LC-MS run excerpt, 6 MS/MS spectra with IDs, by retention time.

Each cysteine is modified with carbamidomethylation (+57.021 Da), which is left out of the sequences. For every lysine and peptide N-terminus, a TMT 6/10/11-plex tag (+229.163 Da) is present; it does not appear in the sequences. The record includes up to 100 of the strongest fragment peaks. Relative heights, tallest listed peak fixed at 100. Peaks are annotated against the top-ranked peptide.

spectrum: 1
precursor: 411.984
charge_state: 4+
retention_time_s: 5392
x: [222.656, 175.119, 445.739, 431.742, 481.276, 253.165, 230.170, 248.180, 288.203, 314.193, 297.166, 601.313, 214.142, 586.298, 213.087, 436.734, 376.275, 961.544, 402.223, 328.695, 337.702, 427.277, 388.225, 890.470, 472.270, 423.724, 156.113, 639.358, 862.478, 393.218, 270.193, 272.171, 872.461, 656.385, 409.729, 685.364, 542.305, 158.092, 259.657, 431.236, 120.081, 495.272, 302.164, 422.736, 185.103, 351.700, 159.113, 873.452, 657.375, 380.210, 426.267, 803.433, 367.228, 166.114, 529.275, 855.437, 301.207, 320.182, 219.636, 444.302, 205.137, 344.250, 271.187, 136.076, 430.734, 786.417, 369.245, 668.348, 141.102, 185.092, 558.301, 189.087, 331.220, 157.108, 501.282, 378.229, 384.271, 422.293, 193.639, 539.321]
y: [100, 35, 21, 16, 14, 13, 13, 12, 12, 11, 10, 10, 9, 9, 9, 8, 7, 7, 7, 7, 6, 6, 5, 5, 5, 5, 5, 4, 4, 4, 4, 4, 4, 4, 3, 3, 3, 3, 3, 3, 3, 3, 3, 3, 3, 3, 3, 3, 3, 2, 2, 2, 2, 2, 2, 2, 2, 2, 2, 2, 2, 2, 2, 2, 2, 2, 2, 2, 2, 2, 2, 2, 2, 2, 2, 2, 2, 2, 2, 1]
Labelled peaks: y3 2+ (222.656) | y1 (175.119) | b6 2+ (445.739) | cleaved tag (230.170) | y2-NH3 (314.193) | b9 2+ (601.313) | y3-NH3 2+ (214.142) | b3-NH3 (586.298) | int. PD (213.087) | b6-H2O 2+ (436.734) | b5 2+ (402.223) | y5 2+ (328.695) | y3-NH3 (427.277) | b6 (890.470) | y8 2+ (472.270) | y5-NH3 (639.358) | a6 (862.478) | b5-H2O 2+ (393.218) | int. IR (270.193) | b6-H2O (872.461) | y5 (656.385) | b4-NH3 (685.364) | y4-NH3 (542.305) | y1-NH3 (158.092) | b7 2+ (495.272) | b3 2+ (302.164) | b4 2+ (351.700) | b6-NH3 (873.452) | b5 (803.433) | y2 2+ (166.114) | b2-NH3 (529.275) | y5-NH3 2+ (320.182) | y3 (444.302) | b5-NH3 (786.417) | int. PD-CO (185.092) | int. TS (189.087) | y2 (331.220) | y1-H2O (157.108) | y6 2+ (378.229) | b1 2+ (193.639)
ID: RCGVTSVPDIRR (99%)

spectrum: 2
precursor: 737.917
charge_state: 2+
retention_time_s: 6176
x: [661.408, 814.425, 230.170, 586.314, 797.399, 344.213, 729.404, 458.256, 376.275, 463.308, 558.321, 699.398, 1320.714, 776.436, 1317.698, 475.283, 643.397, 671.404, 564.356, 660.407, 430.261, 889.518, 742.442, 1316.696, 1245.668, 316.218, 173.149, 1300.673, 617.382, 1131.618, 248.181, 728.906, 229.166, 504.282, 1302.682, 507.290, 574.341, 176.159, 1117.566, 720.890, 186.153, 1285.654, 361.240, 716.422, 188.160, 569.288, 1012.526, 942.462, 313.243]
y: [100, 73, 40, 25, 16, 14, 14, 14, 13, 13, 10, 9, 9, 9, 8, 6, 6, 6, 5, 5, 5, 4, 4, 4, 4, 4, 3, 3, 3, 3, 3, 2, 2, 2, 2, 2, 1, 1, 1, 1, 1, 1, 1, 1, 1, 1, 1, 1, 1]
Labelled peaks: y4 (661.408) | b5 (814.425) | cleaved tag (230.170) | b3 (586.314) | b5-NH3 (797.399) | b1 (344.213) | prec-NH3 2+ (729.404) | b2 (458.256) | y1 (376.275) | y2 (463.308) | a3 (558.321) | b4 (699.398) | y5 (776.436) | y4-H2O (643.397) | a4 (671.404) | y3 (564.356) | a2 (430.261) | y6 (889.518) | a1 (316.218) | y8 (1131.618) | prec-H2O 2+ (728.906) | b3-NH3 (569.288) | b7 (1012.526)
ID: NNQLDPTSK (99%)

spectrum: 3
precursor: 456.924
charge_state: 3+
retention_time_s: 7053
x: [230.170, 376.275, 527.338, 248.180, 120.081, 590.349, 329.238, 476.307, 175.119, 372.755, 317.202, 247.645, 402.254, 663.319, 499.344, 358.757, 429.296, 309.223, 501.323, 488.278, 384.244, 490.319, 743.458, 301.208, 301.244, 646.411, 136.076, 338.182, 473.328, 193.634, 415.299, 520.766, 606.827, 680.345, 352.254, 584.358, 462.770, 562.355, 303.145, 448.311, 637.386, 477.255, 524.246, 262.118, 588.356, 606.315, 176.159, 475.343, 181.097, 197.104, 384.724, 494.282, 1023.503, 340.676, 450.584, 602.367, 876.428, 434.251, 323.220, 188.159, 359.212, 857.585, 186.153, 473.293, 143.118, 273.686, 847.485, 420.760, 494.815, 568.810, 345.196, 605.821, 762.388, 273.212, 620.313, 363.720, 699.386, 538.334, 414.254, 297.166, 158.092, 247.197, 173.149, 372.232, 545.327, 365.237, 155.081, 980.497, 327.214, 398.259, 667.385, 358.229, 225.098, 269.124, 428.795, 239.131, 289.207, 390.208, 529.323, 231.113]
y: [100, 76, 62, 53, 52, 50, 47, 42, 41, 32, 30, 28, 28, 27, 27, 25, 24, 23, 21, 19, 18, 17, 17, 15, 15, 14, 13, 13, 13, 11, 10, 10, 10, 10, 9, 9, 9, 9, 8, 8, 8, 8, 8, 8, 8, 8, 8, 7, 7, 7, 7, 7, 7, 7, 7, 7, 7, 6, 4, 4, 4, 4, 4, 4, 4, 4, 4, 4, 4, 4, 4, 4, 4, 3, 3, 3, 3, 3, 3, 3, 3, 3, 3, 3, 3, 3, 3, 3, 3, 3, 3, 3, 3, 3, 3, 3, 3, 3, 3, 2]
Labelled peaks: cleaved tag (230.170) | immonium F (120.081) | b3 (590.349) | b1 (329.238) | b2 (476.307) | y1 (175.119) | y3 2+ (247.645) | y5-NH3 (663.319) | a1 (301.244) | immonium Y (136.076) | y8 2+ (520.766) | y5 (680.345) | a3 (562.355) | a2 (448.311) | y3-NH3 (477.255) | y3 (494.282) | y8-NH3 (1023.503) | y5 2+ (340.676) | y7-NH3 (876.428) | y6-NH3 (762.388) | y1-NH3 (158.092) | y3-NH3 2+ (239.131) | y6 2+ (390.208)
ID: VFNVGEYRR (98%)

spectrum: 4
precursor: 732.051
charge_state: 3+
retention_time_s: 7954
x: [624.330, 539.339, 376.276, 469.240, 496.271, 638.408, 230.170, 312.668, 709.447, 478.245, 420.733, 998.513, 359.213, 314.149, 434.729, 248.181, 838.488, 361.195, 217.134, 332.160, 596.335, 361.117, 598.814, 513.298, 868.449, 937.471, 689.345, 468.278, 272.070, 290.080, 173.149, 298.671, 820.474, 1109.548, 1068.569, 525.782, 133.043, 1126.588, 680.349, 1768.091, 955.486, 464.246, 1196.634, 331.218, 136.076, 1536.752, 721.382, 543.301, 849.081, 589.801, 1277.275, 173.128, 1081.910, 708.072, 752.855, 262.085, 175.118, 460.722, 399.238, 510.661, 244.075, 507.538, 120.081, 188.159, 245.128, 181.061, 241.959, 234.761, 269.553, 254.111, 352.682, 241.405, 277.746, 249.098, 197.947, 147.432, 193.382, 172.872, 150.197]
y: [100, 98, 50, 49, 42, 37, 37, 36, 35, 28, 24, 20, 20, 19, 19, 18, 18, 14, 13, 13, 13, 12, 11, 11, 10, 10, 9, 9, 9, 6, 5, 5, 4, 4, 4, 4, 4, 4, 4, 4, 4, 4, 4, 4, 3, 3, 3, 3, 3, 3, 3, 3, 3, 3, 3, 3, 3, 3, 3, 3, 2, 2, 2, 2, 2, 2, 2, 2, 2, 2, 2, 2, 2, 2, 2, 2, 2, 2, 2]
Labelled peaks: b3 (624.330) | y2 (539.339) | y1 (376.276) | b6-H2O 2+ (469.240) | b2 (496.271) | y3 (638.408) | cleaved tag (230.170) | b3 2+ (312.668) | y4 (709.447) | b6 2+ (478.245) | y6 (998.513) | b1 (359.213) | int. PFS-H2O (314.149) | b5 2+ (434.729) | y5 (838.488) | b4 2+ (361.195) | int. PF-CO (217.134) | int. PFS (332.160) | a3 (596.335) | int. CEA (361.117) | b8 2+ (598.814) | b5 (868.449) | b6-H2O (937.471) | a2 (468.278) | int. CE-H2O (272.070) | int. CE (290.080) | y5-H2O (820.474) | y7-NH3 (1109.548) | b7 (1068.569) | b7-H2O 2+ (525.782) | immonium C(cam) (133.043) | b6 (955.486) | b8 (1196.634) | a1 (331.218) | immonium Y (136.076) | b4 (721.382) | int. CE-CO (262.085) | immonium F (120.081) | int. PF (245.128) | b4-NH3 2+ (352.682)
ID: EHQPFSLQCEAVYK (99%)

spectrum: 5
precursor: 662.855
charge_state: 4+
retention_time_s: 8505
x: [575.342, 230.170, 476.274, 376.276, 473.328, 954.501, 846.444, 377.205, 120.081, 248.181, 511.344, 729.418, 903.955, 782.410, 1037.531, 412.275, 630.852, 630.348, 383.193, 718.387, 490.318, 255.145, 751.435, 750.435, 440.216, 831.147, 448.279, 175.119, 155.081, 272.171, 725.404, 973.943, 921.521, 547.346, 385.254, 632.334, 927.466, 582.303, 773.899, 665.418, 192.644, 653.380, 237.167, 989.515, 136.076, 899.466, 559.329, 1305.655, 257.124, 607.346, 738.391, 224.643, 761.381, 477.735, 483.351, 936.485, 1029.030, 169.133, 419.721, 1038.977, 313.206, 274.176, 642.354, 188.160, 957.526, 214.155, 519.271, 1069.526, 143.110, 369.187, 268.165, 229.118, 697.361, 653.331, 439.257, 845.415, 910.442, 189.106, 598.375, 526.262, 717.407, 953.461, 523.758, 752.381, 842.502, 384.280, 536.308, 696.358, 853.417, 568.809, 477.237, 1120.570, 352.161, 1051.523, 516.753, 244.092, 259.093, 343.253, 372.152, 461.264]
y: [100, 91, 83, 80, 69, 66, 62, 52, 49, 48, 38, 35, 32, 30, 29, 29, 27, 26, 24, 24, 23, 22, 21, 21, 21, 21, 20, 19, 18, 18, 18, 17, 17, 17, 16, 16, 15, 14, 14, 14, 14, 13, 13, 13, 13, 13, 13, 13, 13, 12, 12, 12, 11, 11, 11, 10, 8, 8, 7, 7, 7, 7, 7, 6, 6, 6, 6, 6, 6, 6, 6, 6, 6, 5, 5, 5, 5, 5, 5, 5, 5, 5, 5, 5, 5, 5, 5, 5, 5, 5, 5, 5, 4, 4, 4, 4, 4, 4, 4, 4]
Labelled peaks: b3 (575.342) | cleaved tag (230.170) | b2 (476.274) | y8 (954.501) | y15 2+ (846.444) | b1 (377.205) | b3-CH4SO (511.344) | b5 (729.418) | y16 2+ (903.955) | y13 2+ (782.410) | y19 2+ (1037.531) | b2-CH4SO (412.275) | int. PGLD (383.193) | y12 2+ (718.387) | y2-NH3 (255.145) | int. PGLDG (440.216) | a2 (448.279) | y1 (175.119) | y2 (272.171) | a3 (547.346) | y3 (385.254) | y13-NH3 2+ (773.899) | b5-CH4SO (665.418) | y11-NH3 (1305.655) | int. GAQ (257.124) | y8-H2O (936.485) | y19-NH3 2+ (1029.030) | y5 (642.354) | b7 (957.526) | y19 4+ (519.271) | y9 (1069.526) | int. PRD (369.187) | int. PGL (268.165) | y11-NH3 2+ (653.331) | y9-H2O 2+ (526.262) | b6 (842.502) | y21 4+ (568.809) | y9-H2O (1051.523) | int. DGA (244.092) | int. DGAQ (372.152)
ID: M(+15.99)VVPGLDGAQIPRDPSQQELPR (99%)

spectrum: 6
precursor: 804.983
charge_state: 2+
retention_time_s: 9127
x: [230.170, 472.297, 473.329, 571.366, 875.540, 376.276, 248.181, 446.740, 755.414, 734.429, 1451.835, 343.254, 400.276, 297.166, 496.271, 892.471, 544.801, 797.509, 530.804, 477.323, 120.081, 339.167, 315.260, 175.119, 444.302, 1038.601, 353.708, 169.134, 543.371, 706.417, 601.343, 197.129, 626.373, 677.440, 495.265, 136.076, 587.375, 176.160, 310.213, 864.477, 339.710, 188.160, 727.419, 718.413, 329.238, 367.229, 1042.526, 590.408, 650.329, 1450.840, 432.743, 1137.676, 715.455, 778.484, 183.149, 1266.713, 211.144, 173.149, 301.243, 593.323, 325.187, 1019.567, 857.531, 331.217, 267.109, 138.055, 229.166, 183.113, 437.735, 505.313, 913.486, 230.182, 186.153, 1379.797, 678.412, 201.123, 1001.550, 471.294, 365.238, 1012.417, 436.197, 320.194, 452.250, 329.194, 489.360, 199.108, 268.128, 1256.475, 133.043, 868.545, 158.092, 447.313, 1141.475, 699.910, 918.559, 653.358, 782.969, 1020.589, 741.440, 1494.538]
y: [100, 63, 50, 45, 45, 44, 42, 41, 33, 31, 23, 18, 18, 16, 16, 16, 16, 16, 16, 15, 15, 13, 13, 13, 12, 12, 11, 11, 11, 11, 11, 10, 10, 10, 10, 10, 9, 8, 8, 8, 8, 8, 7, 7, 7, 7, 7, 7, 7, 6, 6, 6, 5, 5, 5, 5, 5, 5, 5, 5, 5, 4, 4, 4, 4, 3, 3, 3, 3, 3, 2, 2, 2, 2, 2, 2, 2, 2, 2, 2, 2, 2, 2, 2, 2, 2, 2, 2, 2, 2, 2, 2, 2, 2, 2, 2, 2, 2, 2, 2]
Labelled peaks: cleaved tag (230.170) | b2 (472.297) | b3 (571.366) | y6 (875.540) | y1 (376.276) | b4 (734.429) | b1 (343.254) | y2 (477.323) | a1 (315.260) | a2 (444.302) | y7 (1038.601) | a3 (543.371) | y4 (677.440) | immonium Y (136.076) | y3 (590.408) | y8 (1137.676) | y5 (778.484) | y9 (1266.713) | b7 (1019.567) | y6-H2O (857.531) | b7-H2O (1001.550) | y7-H2O (1020.589)
ID: LEVYPTSLTK (99%)

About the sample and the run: In terms of species, the sample is from Homo sapiens. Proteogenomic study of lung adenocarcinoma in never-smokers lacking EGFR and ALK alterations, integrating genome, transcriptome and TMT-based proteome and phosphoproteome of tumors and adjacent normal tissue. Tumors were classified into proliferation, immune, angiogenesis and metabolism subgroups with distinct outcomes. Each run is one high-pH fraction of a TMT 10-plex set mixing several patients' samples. Sample conditions: material: lung tissue; clinical group: never-smoker lung adenocarcinoma without EGFR or ALK alteration; extract: tryptic peptides, high-pH reversed-phase fraction, global proteome; fraction: 12. Digest: trypsin. Spectra from Q Exactive, fragmentation method HCD.